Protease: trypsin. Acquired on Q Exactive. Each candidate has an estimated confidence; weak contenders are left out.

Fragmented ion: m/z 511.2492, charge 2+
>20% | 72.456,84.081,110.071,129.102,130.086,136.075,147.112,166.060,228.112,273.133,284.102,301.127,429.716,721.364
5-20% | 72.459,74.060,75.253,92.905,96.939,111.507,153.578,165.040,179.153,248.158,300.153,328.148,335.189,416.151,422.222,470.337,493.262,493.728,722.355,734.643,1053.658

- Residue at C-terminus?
  That is lysine (K).

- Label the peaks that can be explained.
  {"147.112": "y1", "248.158": "y2", "335.189": "y3", "422.222": "y4", "493.262": "y5", "721.364": "y7", "429.716": "y8^2", "301.127": "b2", "416.151": "b3", "129.102": "y1-H2O", "130.086": "y1-NH3", "273.133": "a2", "300.153": "DLA internal", "74.060": "immonium T", "84.081": "immonium K-NH3", "110.071": "immonium H", "136.075": "immonium Y"}

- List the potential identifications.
  YHDLASSTK
Estimated confidence: firm

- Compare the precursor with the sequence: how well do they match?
  m/z (calc) = 511.2511; error = -3.7 ppm.

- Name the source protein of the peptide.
  Uncharacterized protein (NITMOv2_0503, A0A0K2G7W3), residues 115 to 123.